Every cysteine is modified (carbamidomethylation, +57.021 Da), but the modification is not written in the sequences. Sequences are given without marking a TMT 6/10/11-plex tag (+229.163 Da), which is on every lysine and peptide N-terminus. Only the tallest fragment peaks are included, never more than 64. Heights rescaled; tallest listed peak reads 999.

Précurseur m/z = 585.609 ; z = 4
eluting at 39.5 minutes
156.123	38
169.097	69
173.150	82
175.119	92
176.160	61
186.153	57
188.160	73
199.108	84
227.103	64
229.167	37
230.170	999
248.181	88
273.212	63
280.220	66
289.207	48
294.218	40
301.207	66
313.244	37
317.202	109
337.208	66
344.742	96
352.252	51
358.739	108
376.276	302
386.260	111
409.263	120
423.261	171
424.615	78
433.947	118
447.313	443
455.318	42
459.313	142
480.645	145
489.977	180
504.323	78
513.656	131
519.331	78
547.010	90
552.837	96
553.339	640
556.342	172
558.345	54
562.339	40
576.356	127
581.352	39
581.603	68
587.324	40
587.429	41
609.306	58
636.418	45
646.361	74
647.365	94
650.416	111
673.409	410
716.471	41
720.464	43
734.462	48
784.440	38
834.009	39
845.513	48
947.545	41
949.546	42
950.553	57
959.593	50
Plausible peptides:
#1 KEEPKPAAQPEAK (high)
Molecular formula: C94[13C]16H183N21[15N]4O29 | Intensity explained: 52% | Cleavages seen: 10 of 12
Annotation: 230.170 cleaved tag, 294.218 b(1)++, 337.208 y(4)++, 358.739 b(2)++, 376.276 y(1), 423.261 b(3)++, 433.947 b(5)+++, 447.313 y(2), 489.977 b(7)+++, 513.656 b(8)+++, 556.342 b(9)+++, 558.345 y(3)-H2O, 576.356 y(3), 581.352 parent-NH3++++, 581.603 parent-NH3++++ isotope, 587.429 b(1), 650.416 b(5)++, 673.409 y(4), 716.471 b(2), 734.462 b(7)++, 784.440 y(5)-NH3, 834.009 b(9)++, 845.513 b(3)

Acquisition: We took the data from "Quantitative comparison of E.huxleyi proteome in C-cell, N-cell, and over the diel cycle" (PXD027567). Sample origin: Emiliania huxleyi. The protein sample was treated with trypsin for digestion. Instrument and fragmentation method: Q Exactive HF, HCD.